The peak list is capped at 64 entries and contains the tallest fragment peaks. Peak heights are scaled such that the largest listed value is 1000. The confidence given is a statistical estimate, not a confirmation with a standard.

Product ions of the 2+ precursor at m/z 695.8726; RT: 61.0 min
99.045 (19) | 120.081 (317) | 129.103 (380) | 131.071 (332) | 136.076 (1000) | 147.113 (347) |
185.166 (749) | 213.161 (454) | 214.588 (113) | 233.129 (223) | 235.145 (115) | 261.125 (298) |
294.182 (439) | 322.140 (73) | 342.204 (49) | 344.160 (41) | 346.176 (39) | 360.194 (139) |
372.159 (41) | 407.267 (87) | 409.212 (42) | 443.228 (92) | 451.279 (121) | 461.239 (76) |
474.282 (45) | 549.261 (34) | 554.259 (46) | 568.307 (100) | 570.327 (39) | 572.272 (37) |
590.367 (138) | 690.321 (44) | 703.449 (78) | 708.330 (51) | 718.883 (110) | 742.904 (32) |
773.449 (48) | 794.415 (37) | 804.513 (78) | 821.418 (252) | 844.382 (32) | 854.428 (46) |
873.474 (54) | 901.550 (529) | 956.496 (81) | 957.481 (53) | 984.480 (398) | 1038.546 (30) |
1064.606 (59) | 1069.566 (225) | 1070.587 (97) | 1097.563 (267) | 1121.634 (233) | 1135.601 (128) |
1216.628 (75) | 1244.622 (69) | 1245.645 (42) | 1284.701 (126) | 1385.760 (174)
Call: RTESFSLYIFK (0.99)
PTMs: none; Chemical formula: C66H99N15O18; Error: +1.0 ppm; Bond coverage: 5 of 10; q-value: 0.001; Source protein: Histone H2B (PF3D7_0714000, Q8IBV7); Protein positions: 30-40; Order taken from the database: R1-S6
Fragment assignments:
mz,ion
147.113,y1
294.182,y2
407.267,y3
570.327,y4
342.204,y5²⁺
708.330,b6
821.418,b7
984.480,b8
1097.563,b9
1244.622,b10
129.103,y1-H2O
1216.628,y10-H2O
690.321,b6-H2O
1069.566,a9
322.140,internal-SFS
120.081,Imm-F
136.076,Imm-Y
Apparently also in the isolation window: IVEPYVTYGYPTLSTVRK [z=3] - b2 213.161, y5 590.367, y6 703.449, y8 901.550, y9 1064.606, y10 1121.634, y11 1284.701

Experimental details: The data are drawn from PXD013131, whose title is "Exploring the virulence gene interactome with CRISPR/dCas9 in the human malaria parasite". Sample: Plasmodium falciparum 3D7. Conditions of this sample: strain: 3D7. The protease used was trypsin. Fragmentation by HCD; spectra measured on Q Exactive HF-X.